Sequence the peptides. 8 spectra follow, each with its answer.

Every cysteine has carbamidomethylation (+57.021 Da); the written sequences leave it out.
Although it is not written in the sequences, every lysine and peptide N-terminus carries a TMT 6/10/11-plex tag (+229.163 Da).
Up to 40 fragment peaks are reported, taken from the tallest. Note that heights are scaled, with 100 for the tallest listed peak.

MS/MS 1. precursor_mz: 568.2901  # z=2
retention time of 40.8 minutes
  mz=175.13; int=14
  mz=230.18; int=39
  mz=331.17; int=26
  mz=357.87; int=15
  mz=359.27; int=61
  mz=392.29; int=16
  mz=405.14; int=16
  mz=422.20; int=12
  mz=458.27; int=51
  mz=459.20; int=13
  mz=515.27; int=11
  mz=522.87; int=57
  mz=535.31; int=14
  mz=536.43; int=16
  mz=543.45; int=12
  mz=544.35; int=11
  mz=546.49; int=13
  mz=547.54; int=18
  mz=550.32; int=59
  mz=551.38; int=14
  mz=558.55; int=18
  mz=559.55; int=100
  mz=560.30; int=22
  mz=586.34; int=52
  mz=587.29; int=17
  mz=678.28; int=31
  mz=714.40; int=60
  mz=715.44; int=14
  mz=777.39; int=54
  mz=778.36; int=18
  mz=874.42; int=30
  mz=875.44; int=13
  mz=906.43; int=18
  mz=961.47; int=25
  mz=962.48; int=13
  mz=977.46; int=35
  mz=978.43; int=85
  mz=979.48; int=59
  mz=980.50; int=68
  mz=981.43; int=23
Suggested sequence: EVQQCSR (almost certain)
Mods: only the fixed ones
Molecular formula: C42[13C]4H79N14[15N]O16S
Precursor mass error: +0.2 ppm
Taxon: Homo sapiens
Stretches of unproven order: none
Annotated peaks:
175.13 → y1
422.20 → y3
550.32 → y4
678.28 → y5
777.39 → y6
359.27 → b1
458.27 → b2
586.34 → b3
714.40 → b4
874.42 → b5
961.47 → b6
405.14 → y3-NH3
331.17 → a1
559.55 → precursor-H2O 2+
459.20 → b2 isotope
551.38 → y4 isotope
587.29 → b3 isotope
715.44 → b4 isotope
778.36 → y6 isotope
875.44 → b5 isotope
962.48 → b6 isotope

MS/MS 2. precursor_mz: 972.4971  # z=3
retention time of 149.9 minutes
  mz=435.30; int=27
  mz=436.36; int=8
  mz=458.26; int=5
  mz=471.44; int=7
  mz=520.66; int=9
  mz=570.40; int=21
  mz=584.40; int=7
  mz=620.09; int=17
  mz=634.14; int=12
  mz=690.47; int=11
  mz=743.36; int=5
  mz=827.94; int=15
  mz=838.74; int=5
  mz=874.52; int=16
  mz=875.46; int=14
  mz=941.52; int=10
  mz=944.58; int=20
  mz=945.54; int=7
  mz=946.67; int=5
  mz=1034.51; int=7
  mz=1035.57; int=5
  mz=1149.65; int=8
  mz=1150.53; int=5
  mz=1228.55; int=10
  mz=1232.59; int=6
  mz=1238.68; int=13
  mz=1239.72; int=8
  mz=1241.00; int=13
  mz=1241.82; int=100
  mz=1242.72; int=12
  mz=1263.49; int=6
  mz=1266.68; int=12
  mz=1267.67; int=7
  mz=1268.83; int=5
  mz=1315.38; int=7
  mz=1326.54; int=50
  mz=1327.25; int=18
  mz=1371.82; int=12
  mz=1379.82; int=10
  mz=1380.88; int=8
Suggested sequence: DLPTSPVDLVINCLDCPENVFLR (highly likely)
Mods: only the fixed ones
Molecular formula: C125[13C]4H208N31[15N]O40S2
Precursor mass error: -2.6 ppm
Taxon: Homo sapiens
Stretches of unproven order: D1-L2, P3-S5, P6-L9, N12-C13, L14-D15, P17-V20, F21-R23
Annotated peaks:
435.30 → y3
874.52 → y7
1034.51 → y8
458.26 → b2
743.36 → b5
584.40 → b9 2+
1266.68 → b10
1379.82 → b11
690.47 → b11 2+
827.94 → b13 2+
941.52 → b15 2+
1241.00 → b20 2+
1238.68 → a10
436.36 → y3 isotope
1035.57 → y8 isotope
1267.67 → b10 isotope
1380.88 → b11 isotope

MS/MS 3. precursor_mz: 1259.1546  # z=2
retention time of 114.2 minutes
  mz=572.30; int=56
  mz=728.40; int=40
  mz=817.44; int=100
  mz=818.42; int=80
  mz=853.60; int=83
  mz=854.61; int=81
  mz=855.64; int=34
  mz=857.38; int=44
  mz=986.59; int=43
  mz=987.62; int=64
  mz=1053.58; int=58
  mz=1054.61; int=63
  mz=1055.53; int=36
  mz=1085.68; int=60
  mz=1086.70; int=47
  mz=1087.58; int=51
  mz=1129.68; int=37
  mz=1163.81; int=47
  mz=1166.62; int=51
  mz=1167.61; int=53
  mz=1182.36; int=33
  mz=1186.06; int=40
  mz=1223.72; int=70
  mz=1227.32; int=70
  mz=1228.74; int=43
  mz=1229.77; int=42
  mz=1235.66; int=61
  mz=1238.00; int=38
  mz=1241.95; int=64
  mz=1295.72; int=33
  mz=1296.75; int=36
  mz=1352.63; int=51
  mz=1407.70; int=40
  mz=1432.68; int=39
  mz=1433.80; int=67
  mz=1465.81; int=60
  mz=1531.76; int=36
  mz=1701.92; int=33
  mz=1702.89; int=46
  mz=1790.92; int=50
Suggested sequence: NVEGVEEVHELHVWQLAGSR (almost certain)
Mods: only the fixed ones
Molecular formula: C108[13C]4H174N31[15N]O34
Precursor mass error: -1.1 ppm
Taxon: Homo sapiens
Stretches of unproven order: V2-E3, G4-V5, H12-V13, W14-R20
Annotated peaks:
817.44 → y7
1053.58 → y9
1166.62 → y10
1295.72 → y11
1432.68 → y12
1531.76 → y13
1087.58 → y19 2+
572.30 → b3
728.40 → b5
857.38 → b6
986.59 → b7
1085.68 → b8
1086.70 → b8 isotope

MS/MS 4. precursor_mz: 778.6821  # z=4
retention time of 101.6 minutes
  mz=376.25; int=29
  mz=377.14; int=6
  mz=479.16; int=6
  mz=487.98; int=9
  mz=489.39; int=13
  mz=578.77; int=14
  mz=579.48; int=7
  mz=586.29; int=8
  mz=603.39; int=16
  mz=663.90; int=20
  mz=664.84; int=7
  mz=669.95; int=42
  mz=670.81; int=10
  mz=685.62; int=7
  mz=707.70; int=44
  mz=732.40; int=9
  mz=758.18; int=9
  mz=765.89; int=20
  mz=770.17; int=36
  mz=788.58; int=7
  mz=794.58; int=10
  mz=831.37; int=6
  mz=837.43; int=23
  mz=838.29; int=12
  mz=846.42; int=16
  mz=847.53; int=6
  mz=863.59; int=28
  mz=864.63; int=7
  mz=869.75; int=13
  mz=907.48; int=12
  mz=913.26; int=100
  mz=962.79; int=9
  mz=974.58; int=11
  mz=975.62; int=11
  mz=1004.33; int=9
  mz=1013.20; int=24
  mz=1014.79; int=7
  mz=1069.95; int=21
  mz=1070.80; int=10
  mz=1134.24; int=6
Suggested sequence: ETSQVILRPSSSPNPTTIQNENLK (almost certain)
Mods: only the fixed ones
Molecular formula: C128[13C]8H229N35[15N]2O45
Precursor mass error: +0.5 ppm
Taxon: Homo sapiens
Stretches of unproven order: E1-R8, P9-S12, P13-N14, P15-T16
Annotated peaks:
376.25 → y1
489.39 → y2
603.39 → y3
732.40 → y4
846.42 → y5
974.58 → y6
487.98 → y6 2+
578.77 → b8 2+
758.18 → b12 2+
863.59 → b14 2+
962.79 → b16 2+
1013.20 → b17 2+
1069.95 → b18 2+
377.14 → y1 isotope
847.53 → y5 isotope

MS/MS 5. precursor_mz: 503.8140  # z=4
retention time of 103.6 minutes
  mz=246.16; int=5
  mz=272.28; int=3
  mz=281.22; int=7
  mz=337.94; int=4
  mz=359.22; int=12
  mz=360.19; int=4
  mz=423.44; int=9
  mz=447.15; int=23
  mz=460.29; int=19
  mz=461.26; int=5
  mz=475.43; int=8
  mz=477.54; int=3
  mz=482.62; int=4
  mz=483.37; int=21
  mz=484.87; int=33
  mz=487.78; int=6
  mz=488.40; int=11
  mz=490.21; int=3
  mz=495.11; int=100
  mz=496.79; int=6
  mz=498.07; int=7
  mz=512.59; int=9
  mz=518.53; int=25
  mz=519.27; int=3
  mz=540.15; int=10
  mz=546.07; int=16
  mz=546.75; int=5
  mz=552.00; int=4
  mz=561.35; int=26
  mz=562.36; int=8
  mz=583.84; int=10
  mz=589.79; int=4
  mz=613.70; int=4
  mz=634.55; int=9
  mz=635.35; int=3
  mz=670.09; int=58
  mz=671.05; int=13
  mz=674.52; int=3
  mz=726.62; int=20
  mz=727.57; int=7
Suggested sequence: GLLRPHVPPAAITTLAR (highly likely)
Mods: only the fixed ones
Molecular formula: C89[13C]4H159N26[15N]O22
Precursor mass error: +0.6 ppm
Taxon: Homo sapiens
Stretches of unproven order: G1-A10, A16-R17
Annotated peaks:
246.16 → y2
359.22 → y3
460.29 → y4
561.35 → y5
281.22 → y5 2+
674.52 → y6
634.55 → b10 2+
423.44 → b10 3+
670.09 → b11 2+
447.15 → b11 3+
726.62 → b12 2+
484.87 → b12 3+
518.53 → b13 3+
360.19 → y3 isotope
461.26 → y4 isotope
562.36 → y5 isotope

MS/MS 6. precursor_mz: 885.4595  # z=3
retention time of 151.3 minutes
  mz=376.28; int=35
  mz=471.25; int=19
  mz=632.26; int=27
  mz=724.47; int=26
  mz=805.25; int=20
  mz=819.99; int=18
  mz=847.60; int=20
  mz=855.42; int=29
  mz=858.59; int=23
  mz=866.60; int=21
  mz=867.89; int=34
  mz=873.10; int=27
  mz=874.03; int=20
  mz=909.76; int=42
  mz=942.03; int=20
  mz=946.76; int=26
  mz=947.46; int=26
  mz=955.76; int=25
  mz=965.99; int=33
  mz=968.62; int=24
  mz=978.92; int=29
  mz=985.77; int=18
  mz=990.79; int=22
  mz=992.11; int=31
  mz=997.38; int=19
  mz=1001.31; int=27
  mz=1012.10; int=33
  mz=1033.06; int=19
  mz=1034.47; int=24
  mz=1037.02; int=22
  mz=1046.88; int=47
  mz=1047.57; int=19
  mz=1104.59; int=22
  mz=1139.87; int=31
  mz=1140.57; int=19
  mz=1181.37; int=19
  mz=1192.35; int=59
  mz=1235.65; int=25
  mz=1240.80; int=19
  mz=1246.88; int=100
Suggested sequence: QAQIASLYMPLYGMLLDNMPR (highly likely)
Mods: only the fixed ones
Molecular formula: C116[13C]4H193N28[15N]O32S3
Precursor mass error: -2.5 ppm
Taxon: Homo sapiens
Stretches of unproven order: Q1-Y8, P10-Y12, G13-M14, D17-M19
Annotated peaks:
632.26 → y5
858.59 → y7
1046.88 → y9
1104.59 → b8
1235.65 → b9
805.25 → b12 2+
955.76 → b15 2+
1012.10 → b16 2+
1192.35 → b19 2+
1240.80 → b20 2+
724.47 → b5-NH3
946.76 → b15-H2O 2+

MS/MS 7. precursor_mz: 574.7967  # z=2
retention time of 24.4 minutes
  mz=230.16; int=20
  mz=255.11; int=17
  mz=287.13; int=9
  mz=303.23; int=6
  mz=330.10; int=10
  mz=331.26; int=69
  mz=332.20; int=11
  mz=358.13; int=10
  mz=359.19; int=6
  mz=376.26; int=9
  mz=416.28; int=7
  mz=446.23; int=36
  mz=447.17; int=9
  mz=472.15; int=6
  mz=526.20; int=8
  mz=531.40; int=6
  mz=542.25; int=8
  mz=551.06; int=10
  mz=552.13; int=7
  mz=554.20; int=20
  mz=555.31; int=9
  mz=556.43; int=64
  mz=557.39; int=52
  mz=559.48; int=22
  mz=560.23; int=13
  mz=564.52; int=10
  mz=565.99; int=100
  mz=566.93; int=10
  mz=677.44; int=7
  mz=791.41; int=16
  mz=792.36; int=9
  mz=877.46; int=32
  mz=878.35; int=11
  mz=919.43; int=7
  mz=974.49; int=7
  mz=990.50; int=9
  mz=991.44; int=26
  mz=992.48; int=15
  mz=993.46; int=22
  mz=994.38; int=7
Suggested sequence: QNSSSGSPR (almost certain)
Mods: only the fixed ones
Molecular formula: C42[13C]4H78N15[15N]O18
Precursor mass error: +0.3 ppm
Taxon: Homo sapiens
Stretches of unproven order: G6-S7
Annotated peaks:
416.28 → y4
677.44 → y7
791.41 → y8
358.13 → b1
472.15 → b2
559.48 → b3
877.46 → b7
974.49 → b8
255.11 → y2-NH3
542.25 → b3-NH3
531.40 → a3
330.10 → a1 or y7-H2O 2+
565.99 → precursor-H2O 2+
792.36 → y8 isotope
878.35 → b7 isotope

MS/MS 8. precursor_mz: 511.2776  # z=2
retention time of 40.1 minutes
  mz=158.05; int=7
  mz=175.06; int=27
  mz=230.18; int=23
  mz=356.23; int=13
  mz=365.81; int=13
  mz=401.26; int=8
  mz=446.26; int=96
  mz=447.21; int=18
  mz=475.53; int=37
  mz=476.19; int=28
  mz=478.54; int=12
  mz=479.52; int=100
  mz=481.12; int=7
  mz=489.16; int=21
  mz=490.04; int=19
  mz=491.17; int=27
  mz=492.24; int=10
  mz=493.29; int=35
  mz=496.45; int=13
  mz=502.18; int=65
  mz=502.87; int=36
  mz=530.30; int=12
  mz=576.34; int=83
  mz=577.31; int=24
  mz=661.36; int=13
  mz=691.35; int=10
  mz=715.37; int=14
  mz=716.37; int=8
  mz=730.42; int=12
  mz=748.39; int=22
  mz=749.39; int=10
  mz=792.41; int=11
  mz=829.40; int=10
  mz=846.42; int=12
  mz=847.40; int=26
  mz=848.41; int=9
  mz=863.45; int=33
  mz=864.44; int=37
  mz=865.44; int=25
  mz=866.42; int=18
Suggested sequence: TDSQSVR (almost certain)
Mods: only the fixed ones
Molecular formula: C38[13C]4H73N12[15N]O16
Precursor mass error: +0.4 ppm
Taxon: Homo sapiens
Stretches of unproven order: none
Annotated peaks:
175.06 → y1
489.16 → y4
576.34 → y5
691.35 → y6
446.26 → b2
661.36 → b4
748.39 → b5
847.40 → b6
158.05 → y1-NH3
730.42 → b5-H2O
829.40 → b6-H2O
502.18 → precursor-H2O 2+
447.21 → b2 isotope
577.31 → y5 isotope
749.39 → b5 isotope
848.41 → b6 isotope

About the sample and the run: The origin of the sample is Homo sapiens. The study used BioID2 proximity labeling in intact cells to find proteins that selectively interact with the GTP-bound (active) form of Gαi1. Biotinylated proteins from cells expressing BioID2-tagged Gαi1 constructs, including a constitutively active mutant, were compared by TMT 10-plex quantitative proteomics. All conditions are multiplexed in one pooled, fractionated sample. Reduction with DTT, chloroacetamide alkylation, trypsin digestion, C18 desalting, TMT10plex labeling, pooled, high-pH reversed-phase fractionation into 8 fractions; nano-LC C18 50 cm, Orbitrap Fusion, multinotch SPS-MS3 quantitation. Proteins were subjected to digestion with trypsin. The spectra come from Orbitrap Fusion, and fragmentation was by CID. Expect fragment mass errors of up to 0.5 m/z.